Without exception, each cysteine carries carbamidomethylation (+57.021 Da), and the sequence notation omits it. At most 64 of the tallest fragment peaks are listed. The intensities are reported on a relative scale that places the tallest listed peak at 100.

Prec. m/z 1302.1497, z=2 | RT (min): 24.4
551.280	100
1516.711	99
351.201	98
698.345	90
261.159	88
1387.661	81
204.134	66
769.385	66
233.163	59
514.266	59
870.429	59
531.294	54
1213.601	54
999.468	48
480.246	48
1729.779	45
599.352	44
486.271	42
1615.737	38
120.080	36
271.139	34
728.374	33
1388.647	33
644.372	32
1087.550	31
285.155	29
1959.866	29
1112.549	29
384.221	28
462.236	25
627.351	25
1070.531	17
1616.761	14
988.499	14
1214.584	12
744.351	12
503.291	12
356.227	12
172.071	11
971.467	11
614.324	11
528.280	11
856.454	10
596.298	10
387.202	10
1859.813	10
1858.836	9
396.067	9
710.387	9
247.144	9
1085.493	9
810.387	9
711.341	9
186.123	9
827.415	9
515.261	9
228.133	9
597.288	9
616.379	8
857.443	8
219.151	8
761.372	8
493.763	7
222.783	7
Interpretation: IFVGNLTENVESSTLETAFAEFGK (confidence 99%)
Mods: none; Error: +1.8 ppm; Intensity explained: 75%; Cleavages seen: 17 of 23; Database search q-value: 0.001; Organism: Dictyostelium discoideum; Observed mass: 2602.285 Da; Order taken from the database: I1-F2, V3-N5, E8-N9, G23-K24
Labelled peaks:
551.280	100 [y5+]
1516.711	99 [y14+]
351.201	98 [y3+]
698.345	90 [y6+]
261.159	88 [b2+]
1387.661	81 [y13+]
204.134	66 [y2+]
769.385	66 [y7+]
233.163	59 [a2+]
514.266	59 [b5-NH3+]
870.429	59 [y8+]
531.294	54 [b5+]
1213.601	54 [y11+]
999.468	48 [y9+]
480.246	48 [y4+]
1729.779	45 [?]
599.352	44 [?]
486.271	42 [?]
1615.737	38 [?]
120.080	36 [immonium F]
271.139	34 [int(VGN)]
728.374	33 [?]
1388.647	33 [?]
644.372	32 [b6+]
1087.550	31 [?]
285.155	29 [int(GNL)]
1959.866	29 [?]
1112.549	29 [y10+]
384.221	28 [int(VGNL)]
462.236	25 [y4-H2O+]
627.351	25 [b6-NH3+]
1070.531	17 [b10-NH3+]
1616.761	14 [?]
988.499	14 [b9+]
1214.584	12 [?]
744.351	12 [?]
503.291	12 [a5+]
356.227	12 [?]
172.071	11 [int(GN)]
971.467	11 [b9-NH3+]
614.324	11 [?]
528.280	11 [?]
856.454	10 [b8-H2O+]
596.298	10 [?]
387.202	10 [?]
1859.813	10 [?]
1858.836	9 [y17+]
396.067	9 [?]
710.387	9 [?]
247.144	9 [int(FV)]
1085.493	9 [y20-NH3++]
810.387	9 [?]
711.341	9 [?]
186.123	9 [y2-H2O+]
827.415	9 [?]
515.261	9 [?]
228.133	9 [int(NL)]
597.288	9 [?]
616.379	8 [a6+]
857.443	8 [b8-NH3+]
219.151	8 [?]
761.372	8 [?]
493.763	7 [?]
222.783	7 [?]

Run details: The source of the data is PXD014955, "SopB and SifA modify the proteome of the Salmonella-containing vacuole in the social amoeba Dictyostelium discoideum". Organisms in this study: Dictyostelium discoideum and Salmonella enterica subsp. enterica serovar Typhimurium str. 14028S. Sample conditions: fraction: gel slice 7. Proteins were cut into peptides with trypsin. Instrument: Q Exactive; fragmentation: HCD.